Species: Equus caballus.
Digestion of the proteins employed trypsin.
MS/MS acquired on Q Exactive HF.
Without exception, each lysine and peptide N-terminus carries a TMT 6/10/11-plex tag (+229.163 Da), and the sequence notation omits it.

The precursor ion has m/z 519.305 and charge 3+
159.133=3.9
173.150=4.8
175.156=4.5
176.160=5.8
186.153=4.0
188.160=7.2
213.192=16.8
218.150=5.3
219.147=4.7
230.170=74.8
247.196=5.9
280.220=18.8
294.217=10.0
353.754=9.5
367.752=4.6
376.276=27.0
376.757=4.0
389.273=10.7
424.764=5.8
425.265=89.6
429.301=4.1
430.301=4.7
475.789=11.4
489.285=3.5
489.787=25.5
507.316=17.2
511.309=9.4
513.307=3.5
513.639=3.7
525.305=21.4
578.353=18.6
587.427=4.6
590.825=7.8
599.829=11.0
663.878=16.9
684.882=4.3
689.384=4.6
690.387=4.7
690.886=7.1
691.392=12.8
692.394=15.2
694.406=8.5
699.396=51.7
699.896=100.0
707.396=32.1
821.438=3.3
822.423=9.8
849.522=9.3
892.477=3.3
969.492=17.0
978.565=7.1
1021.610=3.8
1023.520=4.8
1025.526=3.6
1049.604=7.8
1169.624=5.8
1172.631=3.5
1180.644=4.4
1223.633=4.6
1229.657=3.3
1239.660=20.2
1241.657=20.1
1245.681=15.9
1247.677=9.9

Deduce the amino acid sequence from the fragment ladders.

Taking the precursor at m/z 519.305 with its charge of 3+, we get a neutral mass of 1554.893 Da.

y ions read from the C-terminal end; the starting point is water plus a proton (19.018):
y1 376.276: +357.258 = K(+229.16)
y2 507.316: +131.040 = M
y3 578.353: +71.037 = A
y4 707.396: +129.043 = E
y5 822.423: +115.027 = D
y6 969.492: +147.069 = F
What is left from the last y ion to MH+: 586.41 = K(+229.16) with the terminal +229.16

b series, read from the N-terminus, beginning at a proton (1.007):
b1 587.427: +586.420 = K(+229.16) with the terminal +229.16
b3 849.522: +262.095 = a gap consistent with D + F, or M + M
b4 978.565: +129.043 = E
b5 1049.604: +71.039 = A
b6 1180.644: +131.040 = M
Step from the final b ion to the whole peptide (MH+ - H2O): 357.25 = K(+229.16)

The peptide in the match is KFDEAMK, at 1554.905 Da by calculation.

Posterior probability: 0.99
What each peak is: tag ion 230.17 | b1++ 294.22 | b2++ 367.75 | y1+ 376.28 | b3++ 425.27 | b4++ 489.79 | y2+ 507.32 | precursor-H2O+++ 513.31 | precursor-H2O+++ isotope 513.64 | b5++ 525.31 | y3+ 578.35 | b1+ 587.43 | b6++ 590.83 | y4-H2O+ 689.38 | y4+ 707.40 | y5+ 822.42 | b3+ 849.52 | y6+ 969.49 | b4+ 978.57 | a5+ 1021.61 | b5+ 1049.60 | b6+ 1180.64